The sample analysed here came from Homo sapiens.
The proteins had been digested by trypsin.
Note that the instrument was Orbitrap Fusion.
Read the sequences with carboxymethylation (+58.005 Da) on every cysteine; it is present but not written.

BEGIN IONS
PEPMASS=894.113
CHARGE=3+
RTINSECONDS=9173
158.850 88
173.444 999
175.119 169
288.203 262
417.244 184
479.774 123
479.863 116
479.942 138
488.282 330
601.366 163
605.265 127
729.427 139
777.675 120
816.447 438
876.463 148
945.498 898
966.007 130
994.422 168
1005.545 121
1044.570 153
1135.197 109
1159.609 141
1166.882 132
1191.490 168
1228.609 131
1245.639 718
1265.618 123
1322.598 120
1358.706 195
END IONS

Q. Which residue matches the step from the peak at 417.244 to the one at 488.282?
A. A difference of 71.038 is observed; it matches alanine (A), residue mass 71.037.

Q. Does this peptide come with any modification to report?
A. No modification to report.

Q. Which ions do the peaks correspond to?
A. 175.119 is y1, 288.203 is y2, 417.244 is y3, 488.282 is y4, 601.366 is y5, 729.427 is y6, 816.447 is y7, 945.498 is y8, 994.422 is b8, 1005.545 is y18-H2O^2, 1044.570 is y9, 1191.490 is b10-H2O, 1228.609 is y11-NH3, 1245.639 is y11, 1322.598 is b11, 1358.706 is y12

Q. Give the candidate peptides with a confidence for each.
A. YSCQLNQVQSLISNVESQLAEIR
Conf.: 0.99